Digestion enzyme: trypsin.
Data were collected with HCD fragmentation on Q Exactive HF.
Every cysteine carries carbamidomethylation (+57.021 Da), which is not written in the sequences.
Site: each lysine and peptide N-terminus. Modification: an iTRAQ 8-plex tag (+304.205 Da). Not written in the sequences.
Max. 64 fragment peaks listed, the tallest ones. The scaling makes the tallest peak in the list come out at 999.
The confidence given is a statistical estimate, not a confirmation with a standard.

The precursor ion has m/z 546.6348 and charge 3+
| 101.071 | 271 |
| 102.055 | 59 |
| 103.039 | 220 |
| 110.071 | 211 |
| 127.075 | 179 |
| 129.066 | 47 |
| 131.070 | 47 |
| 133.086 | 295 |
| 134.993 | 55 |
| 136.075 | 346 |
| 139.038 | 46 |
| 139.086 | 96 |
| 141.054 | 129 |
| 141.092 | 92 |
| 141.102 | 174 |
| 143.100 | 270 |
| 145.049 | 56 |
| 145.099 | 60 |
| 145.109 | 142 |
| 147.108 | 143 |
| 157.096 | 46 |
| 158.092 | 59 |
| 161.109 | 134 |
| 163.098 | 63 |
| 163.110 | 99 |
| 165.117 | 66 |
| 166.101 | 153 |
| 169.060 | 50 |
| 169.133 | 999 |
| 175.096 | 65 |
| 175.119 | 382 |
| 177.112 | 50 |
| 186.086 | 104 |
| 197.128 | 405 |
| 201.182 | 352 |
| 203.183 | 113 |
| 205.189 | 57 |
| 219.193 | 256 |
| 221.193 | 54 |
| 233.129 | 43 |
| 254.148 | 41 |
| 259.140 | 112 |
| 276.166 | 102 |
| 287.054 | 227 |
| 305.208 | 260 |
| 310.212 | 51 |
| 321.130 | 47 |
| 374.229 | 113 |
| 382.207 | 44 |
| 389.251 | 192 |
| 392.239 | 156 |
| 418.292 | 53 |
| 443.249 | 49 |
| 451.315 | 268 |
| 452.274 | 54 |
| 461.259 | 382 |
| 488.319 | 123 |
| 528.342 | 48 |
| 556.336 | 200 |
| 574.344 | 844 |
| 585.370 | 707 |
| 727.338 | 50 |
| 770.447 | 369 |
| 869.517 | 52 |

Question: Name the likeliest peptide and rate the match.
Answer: SS[Phospho]LPVGQPVLTR
Probability correct: 0.95
Alternative assignments: none in contention

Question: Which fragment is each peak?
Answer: y1 at 175.119, y2 at 276.166, y3 at 389.251, y4 at 488.319, y5 at 585.370, y7 at 770.447, y8 at 869.517, b1 at 392.239, y1-NH3 at 158.092, y2-NH3 at 259.140, b2-H3PO4 at 461.259, b3-H3PO4 at 574.344, internal-PVG at 254.148, internal-LPV at 310.212, internal-PVGQ at 382.207, imm(Q) at 101.071

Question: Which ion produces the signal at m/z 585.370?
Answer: m/z 585.370 = y5; the last 5 residues (PVLTR), charge 1+.